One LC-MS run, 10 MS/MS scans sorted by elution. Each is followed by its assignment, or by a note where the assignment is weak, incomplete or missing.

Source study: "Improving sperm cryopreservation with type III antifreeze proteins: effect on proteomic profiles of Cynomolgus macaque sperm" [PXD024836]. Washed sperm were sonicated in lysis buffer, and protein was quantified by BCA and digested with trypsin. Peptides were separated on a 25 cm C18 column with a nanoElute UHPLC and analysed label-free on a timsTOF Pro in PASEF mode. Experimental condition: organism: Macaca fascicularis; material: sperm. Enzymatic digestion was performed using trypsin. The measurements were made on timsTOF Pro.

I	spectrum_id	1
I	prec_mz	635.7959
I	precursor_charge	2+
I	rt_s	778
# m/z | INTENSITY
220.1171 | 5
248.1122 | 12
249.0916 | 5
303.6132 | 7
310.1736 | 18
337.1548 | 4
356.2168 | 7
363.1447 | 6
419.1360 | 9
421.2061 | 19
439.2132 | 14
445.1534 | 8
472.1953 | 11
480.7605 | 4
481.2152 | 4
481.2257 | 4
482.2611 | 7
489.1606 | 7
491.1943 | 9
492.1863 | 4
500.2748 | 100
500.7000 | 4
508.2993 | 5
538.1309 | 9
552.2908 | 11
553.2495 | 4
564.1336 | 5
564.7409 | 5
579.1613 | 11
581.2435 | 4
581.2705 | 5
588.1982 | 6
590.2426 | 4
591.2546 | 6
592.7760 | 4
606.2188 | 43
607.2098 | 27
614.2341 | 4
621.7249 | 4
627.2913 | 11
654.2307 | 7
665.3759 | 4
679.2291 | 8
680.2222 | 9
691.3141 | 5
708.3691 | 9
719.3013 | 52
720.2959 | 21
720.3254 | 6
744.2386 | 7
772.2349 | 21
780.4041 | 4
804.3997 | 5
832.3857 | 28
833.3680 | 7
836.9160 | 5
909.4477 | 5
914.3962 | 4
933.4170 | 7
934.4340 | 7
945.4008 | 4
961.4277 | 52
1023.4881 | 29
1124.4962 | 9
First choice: none found

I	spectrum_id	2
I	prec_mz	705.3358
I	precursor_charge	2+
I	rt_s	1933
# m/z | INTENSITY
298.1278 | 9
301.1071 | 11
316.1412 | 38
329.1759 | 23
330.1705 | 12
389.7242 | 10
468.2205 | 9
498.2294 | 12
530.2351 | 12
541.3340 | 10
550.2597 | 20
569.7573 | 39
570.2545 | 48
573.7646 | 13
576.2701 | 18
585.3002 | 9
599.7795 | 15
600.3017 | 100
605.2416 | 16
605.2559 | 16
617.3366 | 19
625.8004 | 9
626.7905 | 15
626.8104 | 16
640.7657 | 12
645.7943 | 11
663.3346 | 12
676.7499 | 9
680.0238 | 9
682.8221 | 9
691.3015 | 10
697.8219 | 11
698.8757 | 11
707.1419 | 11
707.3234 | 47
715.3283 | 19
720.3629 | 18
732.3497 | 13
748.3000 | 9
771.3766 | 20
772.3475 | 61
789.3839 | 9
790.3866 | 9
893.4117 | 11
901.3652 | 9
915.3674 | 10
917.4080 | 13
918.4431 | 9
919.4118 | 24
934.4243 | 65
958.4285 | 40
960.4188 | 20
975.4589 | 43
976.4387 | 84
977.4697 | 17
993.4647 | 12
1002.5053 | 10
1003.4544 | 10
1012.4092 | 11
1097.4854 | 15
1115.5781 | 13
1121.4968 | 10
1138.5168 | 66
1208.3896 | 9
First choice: no peptide assigned

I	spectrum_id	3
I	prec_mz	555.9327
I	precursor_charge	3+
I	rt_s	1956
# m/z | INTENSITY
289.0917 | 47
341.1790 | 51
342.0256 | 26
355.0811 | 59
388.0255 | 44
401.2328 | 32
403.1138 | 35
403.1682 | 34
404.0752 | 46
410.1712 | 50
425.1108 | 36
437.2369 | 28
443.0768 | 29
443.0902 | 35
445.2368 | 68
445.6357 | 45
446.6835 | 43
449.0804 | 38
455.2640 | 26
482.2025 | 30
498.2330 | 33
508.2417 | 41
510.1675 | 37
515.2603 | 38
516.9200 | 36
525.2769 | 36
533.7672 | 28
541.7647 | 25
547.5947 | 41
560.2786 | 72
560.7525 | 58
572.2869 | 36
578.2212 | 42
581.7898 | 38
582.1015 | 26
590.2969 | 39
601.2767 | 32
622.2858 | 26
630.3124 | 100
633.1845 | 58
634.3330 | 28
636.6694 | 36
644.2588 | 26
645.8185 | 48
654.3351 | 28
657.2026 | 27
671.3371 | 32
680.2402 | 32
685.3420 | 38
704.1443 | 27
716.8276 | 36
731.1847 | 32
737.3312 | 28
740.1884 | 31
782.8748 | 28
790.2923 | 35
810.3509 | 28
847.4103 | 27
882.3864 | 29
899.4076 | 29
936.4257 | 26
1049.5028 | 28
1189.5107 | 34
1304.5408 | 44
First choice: TPC[Carbamidomethyl]QLLADHANSPNK
Probability correct: 70%
Runners-up: another sequence or form, 30%
Matched peaks: y(4)+ (445.2368); y(6)+ (630.3124); y(10)++ (533.7672); y(12)++ (654.3351); y(14)++ (782.8748); y(3)-NH3+ (341.1790); y(10)-NH3+ (1049.5028); y(11)-NH3++ (581.7898); y(12)-NH3++ (645.8185); b(8)-NH3+ (882.3864)

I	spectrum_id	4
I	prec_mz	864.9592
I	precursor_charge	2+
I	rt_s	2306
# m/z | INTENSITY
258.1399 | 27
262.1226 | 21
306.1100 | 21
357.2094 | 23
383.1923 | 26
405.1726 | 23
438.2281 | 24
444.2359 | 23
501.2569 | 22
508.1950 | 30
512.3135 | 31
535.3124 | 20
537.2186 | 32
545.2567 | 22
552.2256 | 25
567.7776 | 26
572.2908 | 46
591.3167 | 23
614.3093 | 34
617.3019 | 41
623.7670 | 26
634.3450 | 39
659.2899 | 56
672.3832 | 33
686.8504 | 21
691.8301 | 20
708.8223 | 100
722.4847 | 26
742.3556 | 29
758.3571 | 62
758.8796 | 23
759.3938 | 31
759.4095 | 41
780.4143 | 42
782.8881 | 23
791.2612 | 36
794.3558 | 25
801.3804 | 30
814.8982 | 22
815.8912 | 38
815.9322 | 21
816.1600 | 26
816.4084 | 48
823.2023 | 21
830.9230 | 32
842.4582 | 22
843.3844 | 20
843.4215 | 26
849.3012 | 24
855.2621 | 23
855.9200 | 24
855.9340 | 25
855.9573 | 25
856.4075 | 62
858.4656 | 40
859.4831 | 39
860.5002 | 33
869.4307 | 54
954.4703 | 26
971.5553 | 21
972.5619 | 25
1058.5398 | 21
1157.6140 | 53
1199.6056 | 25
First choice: VASVSQN[Deamidated]AIVSAAGNIAR
Probability correct: 75%
Runners-up: another sequence or form, 25%
Matched peaks: y(7)+ (672.3832); y(8)+ (759.4095); y(9)+ (858.4656); y(10)+ (971.5553); y(12)+ (1157.6140); y(14)++ (686.8504); b(3)+ (258.1399); b(4)+ (357.2094); b(5)+ (444.2359); b(6)+ (572.2908); b(8)+ (758.3571); b(13)+ (1199.6056); y(13)-H2O++ (634.3450); precursor-H2O++ (855.9573); y(10)+ isotope (972.5619)

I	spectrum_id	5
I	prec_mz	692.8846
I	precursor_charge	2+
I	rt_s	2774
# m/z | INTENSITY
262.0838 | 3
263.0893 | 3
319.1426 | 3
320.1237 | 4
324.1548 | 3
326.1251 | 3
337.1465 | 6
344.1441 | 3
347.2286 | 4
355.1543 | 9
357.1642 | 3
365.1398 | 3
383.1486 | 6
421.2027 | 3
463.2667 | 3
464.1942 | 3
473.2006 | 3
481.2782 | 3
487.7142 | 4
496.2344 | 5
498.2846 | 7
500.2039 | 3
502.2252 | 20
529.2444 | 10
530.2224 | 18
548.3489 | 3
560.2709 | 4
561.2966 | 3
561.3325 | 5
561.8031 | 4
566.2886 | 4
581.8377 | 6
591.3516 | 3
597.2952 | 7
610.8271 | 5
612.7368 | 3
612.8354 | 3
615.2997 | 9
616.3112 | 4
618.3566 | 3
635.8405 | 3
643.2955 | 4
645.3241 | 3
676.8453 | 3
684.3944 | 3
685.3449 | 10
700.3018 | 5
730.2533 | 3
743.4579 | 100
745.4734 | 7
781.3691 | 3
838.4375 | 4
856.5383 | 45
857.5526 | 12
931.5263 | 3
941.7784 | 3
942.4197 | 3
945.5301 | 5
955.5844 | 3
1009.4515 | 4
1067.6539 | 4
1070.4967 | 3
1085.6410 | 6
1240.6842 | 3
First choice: no confident match

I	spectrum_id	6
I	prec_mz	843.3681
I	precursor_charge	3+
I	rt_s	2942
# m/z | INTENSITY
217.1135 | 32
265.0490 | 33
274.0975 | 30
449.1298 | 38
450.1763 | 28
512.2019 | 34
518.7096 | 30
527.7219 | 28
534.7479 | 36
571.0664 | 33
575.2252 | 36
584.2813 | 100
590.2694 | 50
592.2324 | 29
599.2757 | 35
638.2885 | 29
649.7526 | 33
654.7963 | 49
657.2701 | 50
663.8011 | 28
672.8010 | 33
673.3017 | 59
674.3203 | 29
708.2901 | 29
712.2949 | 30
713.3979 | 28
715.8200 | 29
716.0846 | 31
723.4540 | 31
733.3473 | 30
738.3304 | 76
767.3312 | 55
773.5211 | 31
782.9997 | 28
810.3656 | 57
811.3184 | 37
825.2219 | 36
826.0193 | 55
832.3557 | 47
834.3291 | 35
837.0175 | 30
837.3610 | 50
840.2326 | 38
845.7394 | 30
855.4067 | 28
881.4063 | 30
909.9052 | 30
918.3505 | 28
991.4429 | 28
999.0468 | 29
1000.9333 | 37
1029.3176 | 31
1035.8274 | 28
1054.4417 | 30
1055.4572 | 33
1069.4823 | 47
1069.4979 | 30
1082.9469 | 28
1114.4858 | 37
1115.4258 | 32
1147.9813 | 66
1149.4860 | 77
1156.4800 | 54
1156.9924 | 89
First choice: FHLGEPEASTQFMTQNYQDSPT
Probability correct: 85%
Runners-up: another sequence or form, 15%
Monoisotopic mass: 2527.0962 Da
Mass error: -5.4 ppm
Bond coverage: 11 of 21
Residues the ladder does not order: F1-E5, P6-E7, S9-T10, T14-N16, D19-S20, P21-T22
Matched peaks: y(2)+ (217.1135); b(5)+ (584.2813); b(7)+ (810.3656); b(8)+ (881.4063); b(10)+ (1069.4979); b(11)++ (599.2757); b(12)++ (672.8010); b(13)++ (738.3304); b(16)++ (909.9052); b(17)++ (991.4429); b(18)++ (1055.4572); b(20)++ (1156.4800); b(11)-H2O++ (590.2694); b(12)-H2O++ (663.8011); b(20)-NH3++ (1147.9813); precursor-H2O+++ (837.3610)

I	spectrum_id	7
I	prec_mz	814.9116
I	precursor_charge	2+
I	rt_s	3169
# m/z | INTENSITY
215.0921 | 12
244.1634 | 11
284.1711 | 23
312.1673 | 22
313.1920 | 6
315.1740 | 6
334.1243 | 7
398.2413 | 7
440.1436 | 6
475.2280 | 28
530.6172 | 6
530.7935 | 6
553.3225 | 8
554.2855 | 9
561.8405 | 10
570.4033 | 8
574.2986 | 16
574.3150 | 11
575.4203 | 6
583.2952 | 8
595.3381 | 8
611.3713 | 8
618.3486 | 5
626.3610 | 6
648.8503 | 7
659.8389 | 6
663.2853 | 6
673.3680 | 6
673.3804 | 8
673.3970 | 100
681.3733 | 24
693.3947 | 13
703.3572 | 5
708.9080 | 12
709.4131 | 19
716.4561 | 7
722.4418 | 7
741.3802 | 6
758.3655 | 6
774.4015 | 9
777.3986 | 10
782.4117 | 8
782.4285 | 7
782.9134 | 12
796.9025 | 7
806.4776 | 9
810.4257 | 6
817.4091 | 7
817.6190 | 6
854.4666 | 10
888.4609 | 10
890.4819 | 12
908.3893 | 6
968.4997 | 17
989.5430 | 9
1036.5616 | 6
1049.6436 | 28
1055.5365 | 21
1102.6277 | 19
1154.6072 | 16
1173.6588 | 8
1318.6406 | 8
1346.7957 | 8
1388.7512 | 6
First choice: EAMLEM[Oxidation]LLQHQIR selected as M+1
Probability correct: 50%
Runners-up: another sequence or form, 50%
Matched peaks: y(4)+ (553.3225); y(5)+ (681.3733); y(10)++ (648.8503); y(12)-NH3++ (741.3802)

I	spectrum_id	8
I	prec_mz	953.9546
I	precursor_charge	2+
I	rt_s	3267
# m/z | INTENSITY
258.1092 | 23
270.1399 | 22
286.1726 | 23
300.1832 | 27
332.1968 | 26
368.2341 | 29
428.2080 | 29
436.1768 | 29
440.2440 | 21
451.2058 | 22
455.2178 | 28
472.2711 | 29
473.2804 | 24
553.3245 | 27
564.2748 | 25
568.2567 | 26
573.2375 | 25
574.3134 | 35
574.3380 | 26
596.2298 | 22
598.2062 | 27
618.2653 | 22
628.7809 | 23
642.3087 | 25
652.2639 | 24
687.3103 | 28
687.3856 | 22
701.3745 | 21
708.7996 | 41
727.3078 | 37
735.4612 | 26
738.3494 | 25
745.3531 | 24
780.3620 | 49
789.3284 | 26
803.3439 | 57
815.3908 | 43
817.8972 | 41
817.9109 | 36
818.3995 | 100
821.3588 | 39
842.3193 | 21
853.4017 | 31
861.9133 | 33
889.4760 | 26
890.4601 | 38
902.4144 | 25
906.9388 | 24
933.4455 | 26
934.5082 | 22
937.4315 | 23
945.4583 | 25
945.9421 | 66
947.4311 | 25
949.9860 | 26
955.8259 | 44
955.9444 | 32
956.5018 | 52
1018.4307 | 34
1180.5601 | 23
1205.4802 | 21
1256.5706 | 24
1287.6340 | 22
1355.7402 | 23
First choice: no peptide assigned

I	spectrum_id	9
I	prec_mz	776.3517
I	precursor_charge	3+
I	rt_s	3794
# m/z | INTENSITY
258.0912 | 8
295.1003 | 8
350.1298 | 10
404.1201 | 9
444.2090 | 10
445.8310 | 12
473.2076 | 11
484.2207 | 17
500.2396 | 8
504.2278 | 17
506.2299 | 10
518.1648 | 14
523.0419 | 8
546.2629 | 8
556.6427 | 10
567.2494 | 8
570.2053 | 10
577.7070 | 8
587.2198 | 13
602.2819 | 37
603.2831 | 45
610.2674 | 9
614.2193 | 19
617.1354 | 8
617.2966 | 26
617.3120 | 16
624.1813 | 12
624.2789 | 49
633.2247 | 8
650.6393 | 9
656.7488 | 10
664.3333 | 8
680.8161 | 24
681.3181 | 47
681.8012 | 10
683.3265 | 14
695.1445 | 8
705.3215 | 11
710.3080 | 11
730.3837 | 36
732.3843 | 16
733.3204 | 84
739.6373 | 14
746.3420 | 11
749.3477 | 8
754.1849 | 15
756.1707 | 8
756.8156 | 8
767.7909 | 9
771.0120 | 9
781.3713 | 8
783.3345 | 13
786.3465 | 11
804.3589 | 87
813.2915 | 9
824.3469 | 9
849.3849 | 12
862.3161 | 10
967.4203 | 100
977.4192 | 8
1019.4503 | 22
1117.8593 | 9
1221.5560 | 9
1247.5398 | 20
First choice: LPC[Carbamidomethyl]VFIC[Carbamidomethyl]ENNLYAMGTS[Dehydrated]AER
Probability correct: 20%
Runners-up: LPC[Carbamidomethyl]VFIC[Carbamidomethyl]ENNLYAMGTSAE[Dehydrated]R, 15%; LPC[Carbamidomethyl]VFIC[Carbamidomethyl]ENNLYAMGT[Dehydrated]SAER, 5%; another sequence or form, 60%
Matched peaks, assuming the first: y(4)+ (444.2090); y(6)+ (602.2819); y(7)+ (733.3204); y(8)+ (804.3589); y(9)+ (967.4203); b(5)+ (617.3120); b(6)+ (730.3837); b(8)+ (1019.4503); b(10)+ (1247.5398); y(8)-H2O+ (786.3465); y(13)-H2O++ (710.3080); internal C[Carbamidomethyl]EN (404.1201)

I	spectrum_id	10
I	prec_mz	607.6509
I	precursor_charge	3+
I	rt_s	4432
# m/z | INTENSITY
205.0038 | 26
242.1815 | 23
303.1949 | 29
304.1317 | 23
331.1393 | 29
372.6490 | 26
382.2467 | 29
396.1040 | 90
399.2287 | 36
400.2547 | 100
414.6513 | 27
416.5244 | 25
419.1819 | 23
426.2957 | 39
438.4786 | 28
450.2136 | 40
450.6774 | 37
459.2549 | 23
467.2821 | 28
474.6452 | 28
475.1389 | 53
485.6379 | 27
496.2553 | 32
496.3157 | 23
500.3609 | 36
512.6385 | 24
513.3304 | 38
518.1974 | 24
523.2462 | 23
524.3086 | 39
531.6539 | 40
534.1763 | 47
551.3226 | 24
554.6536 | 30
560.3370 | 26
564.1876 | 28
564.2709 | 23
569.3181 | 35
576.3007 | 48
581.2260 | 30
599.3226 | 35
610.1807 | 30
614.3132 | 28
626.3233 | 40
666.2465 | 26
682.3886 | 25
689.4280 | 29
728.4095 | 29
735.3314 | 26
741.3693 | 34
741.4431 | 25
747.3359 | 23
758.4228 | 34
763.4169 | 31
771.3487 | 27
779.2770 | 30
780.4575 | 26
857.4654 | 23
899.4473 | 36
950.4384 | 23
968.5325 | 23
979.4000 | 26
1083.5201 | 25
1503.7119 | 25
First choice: ILGLGDLGC[Carbamidomethyl]YGMGIPVGK selected as M+1
Probability correct: 60%
Runners-up: another sequence or form, 40%
Matched peaks: y(4)+ (400.2547); y(5)+ (513.3304); y(8)+ (758.4228); y(12)++ (626.3233); b(6)+ (569.3181); y(4)-H2O+ (382.2467); y(5)-NH3+ (496.3157); b(6)-H2O+ (551.3226)